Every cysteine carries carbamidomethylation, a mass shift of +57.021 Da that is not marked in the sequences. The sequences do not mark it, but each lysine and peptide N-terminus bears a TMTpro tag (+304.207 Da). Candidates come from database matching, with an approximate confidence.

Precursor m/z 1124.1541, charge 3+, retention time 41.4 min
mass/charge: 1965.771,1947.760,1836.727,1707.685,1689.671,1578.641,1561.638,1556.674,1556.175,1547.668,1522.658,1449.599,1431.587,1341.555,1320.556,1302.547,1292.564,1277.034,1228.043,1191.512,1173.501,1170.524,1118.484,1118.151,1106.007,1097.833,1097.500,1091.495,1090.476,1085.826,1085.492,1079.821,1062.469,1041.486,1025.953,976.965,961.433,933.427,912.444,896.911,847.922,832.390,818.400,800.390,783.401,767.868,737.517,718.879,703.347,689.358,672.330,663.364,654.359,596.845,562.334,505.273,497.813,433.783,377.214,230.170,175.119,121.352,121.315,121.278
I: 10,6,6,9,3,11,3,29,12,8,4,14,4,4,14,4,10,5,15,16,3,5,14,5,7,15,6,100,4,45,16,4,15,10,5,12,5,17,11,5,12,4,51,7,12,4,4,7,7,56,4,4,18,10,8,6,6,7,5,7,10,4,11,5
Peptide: KEQES(+79.97)DEEEEEEEEDEPSGATTR
Chance of being right: 99%
Modifications: phosphorylation on S5
Elemental formula: C120[13C]14H211N30[15N]4O64P
Matched intensity: 77%
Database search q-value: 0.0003
Taxon: Homo sapiens
Observed mass: 3369.440 Da
Order not shown by the fragments: S5-D6, P17-S18, G19-A20
Matched peaks: 175.119 y1+, 377.214 y3+, 433.783 b2++, 497.813 b3++, 505.273 y5+, 562.334 b4++, 596.845 b5-H3PO4++, 654.359 b6-H3PO4++, 672.330 y7-NH3+, 689.358 y7+, 703.347 b6++, 718.879 b7-H3PO4++, 737.517 b1+, 767.868 b7++, 783.401 b8-H3PO4++, 800.390 y8-H2O+, 818.400 y8+, 832.390 b8++, 847.922 b9-H3PO4++, 896.911 b9++, 912.444 b10-H3PO4++, 933.427 y9+, 961.433 b10++, 976.965 b11-H3PO4++, 1025.953 b11++, 1041.486 b12-H3PO4++, 1062.469 y10+, 1090.476 b12++, 1091.495 p-H3PO4+++, 1106.007 b13-H3PO4++, 1118.151 p-H2O+++, 1118.484 p-NH3+++, 1170.524 b14-H3PO4++, 1173.501 y11-H2O+, 1191.512 y11+, 1228.043 b15-H3PO4++, 1277.034 b15++, 1292.564 b16-H3PO4++, 1302.547 y12-H2O+, 1320.556 y12+, 1341.555 b16++, 1431.587 y13-H2O+, 1449.599 y13+, 1578.641 y14+, 1689.671 y15-H2O+, 1707.685 y15+, 1836.727 y16+, 1947.760 y17-H2O+, 1965.771 y17+

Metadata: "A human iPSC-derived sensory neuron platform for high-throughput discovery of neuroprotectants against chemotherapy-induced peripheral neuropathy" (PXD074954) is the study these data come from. Species of origin: Homo sapiens. Sample details: run type: fraction series; extract: Fe-NTA phosphopeptide enrichment; fraction: 9. The digest was prepared with trypsin. Which instrument and fragmentation? Orbitrap Ascend and HCD.